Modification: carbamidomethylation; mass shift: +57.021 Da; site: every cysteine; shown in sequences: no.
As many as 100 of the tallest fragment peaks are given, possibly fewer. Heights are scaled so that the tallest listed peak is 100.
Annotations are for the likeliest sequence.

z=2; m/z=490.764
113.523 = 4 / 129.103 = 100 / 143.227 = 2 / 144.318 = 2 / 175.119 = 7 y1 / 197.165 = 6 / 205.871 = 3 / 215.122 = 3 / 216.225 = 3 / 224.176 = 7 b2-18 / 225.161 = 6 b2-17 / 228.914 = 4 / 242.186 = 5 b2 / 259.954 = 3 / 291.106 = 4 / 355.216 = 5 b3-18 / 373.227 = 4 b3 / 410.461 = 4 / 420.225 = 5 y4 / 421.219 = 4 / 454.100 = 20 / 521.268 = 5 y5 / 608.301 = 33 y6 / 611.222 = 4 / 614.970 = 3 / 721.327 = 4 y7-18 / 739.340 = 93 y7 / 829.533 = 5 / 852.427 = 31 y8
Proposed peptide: KLMSTGTSR
Reliability: near certain, 99%
PTMs: none
Formula: C39H73N13O14S
Share of listed intensity explained: 54%
Cleavages seen: 6 of 8
Protein: Coronin-2A (CORO2A, Q92828)
Taxon: Homo sapiens
Neutral mass: 979.513 Da
Order taken from the database: G6-S8

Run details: Origin (species): Homo sapiens. The digesting enzyme was trypsin. Note that fragmentation was by HCD.